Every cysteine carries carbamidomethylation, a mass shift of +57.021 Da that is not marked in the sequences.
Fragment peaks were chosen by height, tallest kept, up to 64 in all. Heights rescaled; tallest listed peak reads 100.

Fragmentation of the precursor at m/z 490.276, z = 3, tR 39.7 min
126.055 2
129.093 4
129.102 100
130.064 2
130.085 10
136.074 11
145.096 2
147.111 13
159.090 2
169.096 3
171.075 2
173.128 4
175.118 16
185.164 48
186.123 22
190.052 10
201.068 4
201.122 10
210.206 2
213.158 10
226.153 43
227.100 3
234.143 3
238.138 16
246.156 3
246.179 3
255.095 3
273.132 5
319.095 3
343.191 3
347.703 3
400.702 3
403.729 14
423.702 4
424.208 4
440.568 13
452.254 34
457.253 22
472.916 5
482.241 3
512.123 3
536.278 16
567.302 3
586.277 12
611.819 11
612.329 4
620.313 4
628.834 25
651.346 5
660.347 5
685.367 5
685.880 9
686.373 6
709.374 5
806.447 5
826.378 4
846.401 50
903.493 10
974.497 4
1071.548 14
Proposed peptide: VLGKPKPEEMNVK
Reliability: 0.99
Alternative assignments: none close
Modifications: none | Bond coverage: 8 of 12 | Species: Homo sapiens | Neutral mass: 1467.806 Da
Assignments:
126.055 2 unknown
129.093 4 unknown
129.102 100 y_1-H2O
130.064 2 unknown
130.085 10 y_1-NH3
136.074 11 unknown
145.096 2 unknown
147.111 13 y_1
159.090 2 unknown
169.096 3 unknown
171.075 2 unknown
173.128 4 unknown
175.118 16 unknown
185.164 48 a_2
186.123 22 unknown
190.052 10 unknown
201.068 4 unknown
201.122 10 unknown
210.206 2 unknown
213.158 10 b_2
226.153 43 unknown
227.100 3 unknown
234.143 3 unknown
238.138 16 unknown
246.156 3 unknown
246.179 3 y_2
255.095 3 unknown
273.132 5 unknown
319.095 3 unknown
343.191 3 y_3-NH3
347.703 3 unknown
400.702 3 unknown
403.729 14 unknown
423.702 4 y_7++
424.208 4 unknown
440.568 13 unknown
452.254 34 unknown
457.253 22 y_12+++
472.916 5 unknown
482.241 3 unknown
512.123 3 unknown
536.278 16 y_9++
567.302 3 unknown
586.277 12 unknown
611.819 11 unknown
612.329 4 b_11++
620.313 4 y_5
628.834 25 y_11++
651.346 5 unknown
660.347 5 unknown
685.367 5 y_12++
685.880 9 unknown
686.373 6 unknown
709.374 5 unknown
806.447 5 unknown
826.378 4 unknown
846.401 50 y_7
903.493 10 unknown
974.497 4 y_8
1071.548 14 y_9

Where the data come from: The study covers Homo sapiens and Mus musculus. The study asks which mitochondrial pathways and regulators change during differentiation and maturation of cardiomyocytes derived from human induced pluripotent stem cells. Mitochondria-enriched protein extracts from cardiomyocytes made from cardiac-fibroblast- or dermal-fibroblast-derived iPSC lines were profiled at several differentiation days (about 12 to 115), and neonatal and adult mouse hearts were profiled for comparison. Sample details: material: iPSC-derived cardiomyocytes; time: day 40 of differentiation; extract: mitochondria-enriched protein extract. Proteins were subjected to digestion with trypsin. Instrument | Q Exactive.